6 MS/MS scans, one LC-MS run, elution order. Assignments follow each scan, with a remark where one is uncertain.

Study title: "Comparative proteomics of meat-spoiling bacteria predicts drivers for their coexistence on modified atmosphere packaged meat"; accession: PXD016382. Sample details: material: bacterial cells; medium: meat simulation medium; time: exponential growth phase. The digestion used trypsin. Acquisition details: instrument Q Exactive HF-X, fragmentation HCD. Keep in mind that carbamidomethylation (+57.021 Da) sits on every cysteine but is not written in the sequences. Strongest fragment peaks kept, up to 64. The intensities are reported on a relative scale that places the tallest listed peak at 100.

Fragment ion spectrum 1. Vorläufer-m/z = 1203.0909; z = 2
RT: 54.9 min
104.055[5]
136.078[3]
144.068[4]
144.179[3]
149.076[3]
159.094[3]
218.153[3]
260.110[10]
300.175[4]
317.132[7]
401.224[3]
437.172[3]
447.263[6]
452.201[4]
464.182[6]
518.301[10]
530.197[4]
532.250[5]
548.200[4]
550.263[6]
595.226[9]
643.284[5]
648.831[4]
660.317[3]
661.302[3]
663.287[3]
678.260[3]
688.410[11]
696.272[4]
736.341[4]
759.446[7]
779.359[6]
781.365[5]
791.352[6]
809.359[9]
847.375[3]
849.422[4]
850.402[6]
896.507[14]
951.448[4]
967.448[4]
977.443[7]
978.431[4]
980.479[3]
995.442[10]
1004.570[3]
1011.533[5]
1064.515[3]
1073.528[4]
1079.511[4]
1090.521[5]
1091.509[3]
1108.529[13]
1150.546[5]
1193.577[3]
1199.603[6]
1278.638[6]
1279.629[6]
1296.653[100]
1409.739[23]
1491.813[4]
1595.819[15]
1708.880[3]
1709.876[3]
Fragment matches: 104.055 -> imm M, 136.078 -> imm Y, 159.094 -> imm W, 218.153 -> y2, 260.110 -> b2, 300.175 -> int LW, 317.132 -> b3, 401.224 -> int TLW, 437.172 -> int GYDT, 447.263 -> y4, 464.182 -> int QGYD, 518.301 -> y5, 595.226 -> b5, 648.831 -> y13^2+, 678.260 -> b6-H2O, 688.410 -> y7, 696.272 -> b6, 759.446 -> y8, 781.365 -> a7, 791.352 -> b7-H2O, 809.359 -> b7, 896.507 -> y9, 967.448 -> a8, 995.442 -> b8, 1011.533 -> y10, 1090.521 -> b9-H2O, 1091.509 -> b9-NH3, 1108.529 -> b9, 1193.577 -> parent-H2O^2+, 1199.603 -> y12, 1278.638 -> y13-H2O, 1279.629 -> y13-NH3, 1296.653 -> y13, 1409.739 -> y14, 1595.819 -> y15
Proposed peptides:
  MQGYDTLWLPGMDHAGIATQAK as its M+1 isotope: secure, 99%
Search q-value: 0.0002 | Observed mass: 2404.167 Da (M+1 peak)

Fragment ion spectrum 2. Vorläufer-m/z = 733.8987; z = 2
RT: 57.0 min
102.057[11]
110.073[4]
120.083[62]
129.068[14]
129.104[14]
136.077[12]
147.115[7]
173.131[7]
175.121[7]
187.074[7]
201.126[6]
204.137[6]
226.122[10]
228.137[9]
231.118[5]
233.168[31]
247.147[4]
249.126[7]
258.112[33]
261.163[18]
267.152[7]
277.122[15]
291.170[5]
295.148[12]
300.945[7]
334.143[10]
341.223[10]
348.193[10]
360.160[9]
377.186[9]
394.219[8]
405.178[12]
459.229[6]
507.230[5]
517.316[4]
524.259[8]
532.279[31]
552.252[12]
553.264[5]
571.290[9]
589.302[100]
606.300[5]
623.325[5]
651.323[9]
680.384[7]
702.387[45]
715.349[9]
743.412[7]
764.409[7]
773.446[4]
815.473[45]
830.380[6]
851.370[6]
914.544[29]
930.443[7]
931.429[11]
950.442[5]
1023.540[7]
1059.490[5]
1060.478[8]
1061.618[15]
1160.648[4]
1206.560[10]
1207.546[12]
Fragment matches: 102.057 -> imm E, 120.083 -> imm F, 129.068 -> b2, 129.104 -> y1-H2O, 147.115 -> y1, 187.074 -> int GE, 204.137 -> y2, 247.147 -> int FV, 249.126 -> int EF-CO, 258.112 -> b3, 267.152 -> int FF-CO, 277.122 -> int EF, 291.170 -> y3, 295.148 -> int FF, 334.143 -> int GEF, 348.193 -> y4, 377.186 -> a4, 394.219 -> int FFV, 405.178 -> b4, 524.259 -> a5, 532.279 -> y6, 552.252 -> b5, 571.290 -> y7-H2O, 589.302 -> y7, 623.325 -> a6, 651.323 -> b6, 702.387 -> y8, 764.409 -> b7, 815.473 -> y9, 914.544 -> y10, 1061.618 -> y11
Proposed peptides:
  AGEFFVLIGPSGSGK as its M+1 isotope: secure, 99%
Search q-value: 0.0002 | From protein: ABC-type quaternary amine transporter (RAK27_00115, A0AAW9JN92) | Residues: 27-41 | Observed mass: 1465.783 Da (M+1 peak)

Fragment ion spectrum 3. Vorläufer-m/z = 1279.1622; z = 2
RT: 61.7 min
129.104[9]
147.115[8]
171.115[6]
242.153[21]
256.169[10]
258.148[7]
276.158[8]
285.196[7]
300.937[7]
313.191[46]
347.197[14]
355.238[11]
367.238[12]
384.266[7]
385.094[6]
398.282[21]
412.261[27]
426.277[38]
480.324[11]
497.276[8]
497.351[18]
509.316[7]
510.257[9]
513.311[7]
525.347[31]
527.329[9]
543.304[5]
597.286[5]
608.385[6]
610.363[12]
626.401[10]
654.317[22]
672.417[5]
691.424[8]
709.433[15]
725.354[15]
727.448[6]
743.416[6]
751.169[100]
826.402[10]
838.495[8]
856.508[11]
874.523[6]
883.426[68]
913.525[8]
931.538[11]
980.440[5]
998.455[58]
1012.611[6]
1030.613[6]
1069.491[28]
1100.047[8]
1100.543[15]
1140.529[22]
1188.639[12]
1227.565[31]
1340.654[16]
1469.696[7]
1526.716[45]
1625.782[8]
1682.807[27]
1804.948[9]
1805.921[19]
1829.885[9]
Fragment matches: 129.104 -> y1-H2O, 147.115 -> y1, 171.115 -> b2, 242.153 -> b3, 256.169 -> int IAA, 258.148 -> y2-H2O, 276.158 -> y2, 285.196 -> a4, 313.191 -> b4, 347.197 -> y3, 355.238 -> int AALV, 398.282 -> a5, 426.277 -> b5, 497.351 -> a6, 510.257 -> y4, 525.347 -> b6, 608.385 -> b7-H2O, 626.401 -> b7, 654.317 -> y6, 709.433 -> b8-H2O, 725.354 -> y7, 727.448 -> b8, 826.402 -> y8, 856.508 -> b9-H2O, 874.523 -> b9, 883.426 -> y9, 913.525 -> b10-H2O, 931.538 -> b10, 980.440 -> y10-H2O, 998.455 -> y10, 1030.613 -> b11, 1069.491 -> y11, 1140.529 -> y12, 1227.565 -> y13, 1340.654 -> y14, 1469.696 -> y15, 1526.716 -> y16, 1625.782 -> y17, 1682.807 -> y18, 1829.885 -> y19
Proposed peptides:
  GIAALVTTFGVGELSAAN(deam)GTAGSYAEK as its M+1 isotope: probable, 90%
From protein: Alpha-keto-acid decarboxylase (RAK27_02495, A0AAW9JPW6) | Residues: 64-90 | Observed mass: 2556.310 Da (M+1 peak)

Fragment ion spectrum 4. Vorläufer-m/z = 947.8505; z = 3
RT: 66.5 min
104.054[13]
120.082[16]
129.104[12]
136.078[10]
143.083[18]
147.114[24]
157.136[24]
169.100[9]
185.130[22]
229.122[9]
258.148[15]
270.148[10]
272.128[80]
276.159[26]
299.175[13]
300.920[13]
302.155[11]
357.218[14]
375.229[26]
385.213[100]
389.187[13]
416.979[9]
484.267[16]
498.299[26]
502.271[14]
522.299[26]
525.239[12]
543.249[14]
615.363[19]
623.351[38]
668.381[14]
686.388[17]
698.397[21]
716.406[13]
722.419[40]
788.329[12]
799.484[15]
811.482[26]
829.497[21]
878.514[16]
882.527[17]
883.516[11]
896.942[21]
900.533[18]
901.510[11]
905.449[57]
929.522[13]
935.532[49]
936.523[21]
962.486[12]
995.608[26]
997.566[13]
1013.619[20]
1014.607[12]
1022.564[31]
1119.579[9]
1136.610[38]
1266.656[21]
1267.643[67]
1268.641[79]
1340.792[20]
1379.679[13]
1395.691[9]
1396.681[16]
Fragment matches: 104.054 -> imm M, 120.082 -> imm F, 129.104 -> y1-H2O, 147.114 -> y1, 157.136 -> a2, 185.130 -> b2, 258.148 -> y2-H2O, 270.148 -> int PAT, 276.159 -> y2, 302.155 -> int PFG, 357.218 -> y3-H2O, 375.229 -> y3, 389.187 -> int PFGS, 502.271 -> int PFGSI, 522.299 -> y4, 543.249 -> int PATGSE, 623.351 -> y5, 668.381 -> b7-H2O, 686.388 -> b7, 722.419 -> y6, 799.484 -> b8, 878.514 -> y8, 882.527 -> b9-H2O, 900.533 -> b9, 935.532 -> y9, 995.608 -> b10-H2O, 1013.619 -> b10, 1022.564 -> y10, 1119.579 -> y11-NH3, 1136.610 -> y11
Proposed peptides:
  ALPFGSILTLPATGSEM(ox)NSGGVVTFVEK as its M+3 isotope: probable, 90%
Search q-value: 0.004 | From protein: Iron-containing alcohol dehydrogenase (RAK27_15485, A0AAW9K951) | Residues: 135-162 | Observed mass: 2840.530 Da (M+3 peak)

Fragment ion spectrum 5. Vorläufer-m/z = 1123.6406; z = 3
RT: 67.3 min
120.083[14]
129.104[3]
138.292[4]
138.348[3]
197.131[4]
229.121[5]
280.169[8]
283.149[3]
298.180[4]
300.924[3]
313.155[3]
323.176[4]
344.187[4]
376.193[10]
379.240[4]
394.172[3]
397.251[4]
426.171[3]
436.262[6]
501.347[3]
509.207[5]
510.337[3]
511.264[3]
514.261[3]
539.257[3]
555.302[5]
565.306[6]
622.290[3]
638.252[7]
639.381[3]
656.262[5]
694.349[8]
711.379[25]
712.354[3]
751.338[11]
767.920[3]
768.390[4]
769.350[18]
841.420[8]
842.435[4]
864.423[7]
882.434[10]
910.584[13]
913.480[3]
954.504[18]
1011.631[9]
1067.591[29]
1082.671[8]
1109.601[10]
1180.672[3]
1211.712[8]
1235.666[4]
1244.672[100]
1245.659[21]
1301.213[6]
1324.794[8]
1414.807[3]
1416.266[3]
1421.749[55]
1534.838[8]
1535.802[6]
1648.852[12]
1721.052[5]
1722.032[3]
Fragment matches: 120.083 -> imm F, 129.104 -> y1-H2O, 323.176 -> b6^2+, 501.347 -> y4, 768.390 -> b14^2+, 910.584 -> y8, 1011.631 -> y9, 1082.671 -> y10, 1180.672 -> y22-NH3^2+, 1211.712 -> y11, 1324.794 -> y12, 1648.852 -> b15, 1721.052 -> y16
Proposed peptides:
  KVGMTQVFTEN(deam)GELIPVTVIEATPNVVLQLK: probable, 85%
  something else: outside chance, 15%
From protein: Large ribosomal subunit protein uL3 (rplC, A0AAW9K4I3) | Residues: 9-39 | Observed mass: 3367.900 Da

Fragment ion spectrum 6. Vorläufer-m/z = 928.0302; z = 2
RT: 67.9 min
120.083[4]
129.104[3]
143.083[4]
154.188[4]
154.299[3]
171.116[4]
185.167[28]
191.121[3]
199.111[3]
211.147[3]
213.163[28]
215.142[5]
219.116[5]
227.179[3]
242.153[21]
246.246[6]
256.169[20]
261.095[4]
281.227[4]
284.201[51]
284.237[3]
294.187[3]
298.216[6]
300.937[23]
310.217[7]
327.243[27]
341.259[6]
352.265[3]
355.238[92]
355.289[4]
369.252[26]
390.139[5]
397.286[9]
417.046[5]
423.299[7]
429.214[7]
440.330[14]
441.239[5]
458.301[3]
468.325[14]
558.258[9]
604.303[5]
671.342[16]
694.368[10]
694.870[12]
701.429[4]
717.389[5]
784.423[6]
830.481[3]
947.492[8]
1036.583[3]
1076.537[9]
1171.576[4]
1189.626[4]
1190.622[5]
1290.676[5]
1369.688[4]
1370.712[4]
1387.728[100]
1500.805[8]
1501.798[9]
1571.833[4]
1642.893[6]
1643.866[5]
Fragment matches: 129.104 -> y1-H2O, 143.083 -> int AA, 171.116 -> int VA, 185.167 -> a2, 199.111 -> int PT, 211.147 -> int LP, 213.163 -> b2, 215.142 -> int TL, 227.179 -> int IL, 242.153 -> int VAA, 256.169 -> int AAL, 284.201 -> b3, 327.243 -> a4, 355.238 -> b4, 429.214 -> y4, 440.330 -> a5, 441.239 -> int PTLE, 468.325 -> b5, 558.258 -> y5, 604.303 -> int PTLEY, 671.342 -> y6, 694.368 -> y12^2+, 694.870 -> y12^2+ M+1, 717.389 -> int PTLEYI, 784.423 -> y7, 947.492 -> y8, 1076.537 -> y9, 1189.626 -> y10, 1190.622 -> y10 M+1, 1290.676 -> y11, 1370.712 -> y12-NH3, 1387.728 -> y12, 1500.805 -> y13, 1501.798 -> y13 M+1, 1571.833 -> y14, 1642.893 -> y15
Proposed peptides:
  IVAALPTLEYILEQN(-nh3)GK: outside chance, 35%
  IVAALPTLEYILEQ(-nh3)NGK: outside chance, 20%
  IVAALPTIEYILEQ(-nh3)NGK: outside chance, 20%
  something else: outside chance, 25%
Observed mass: 1854.046 Da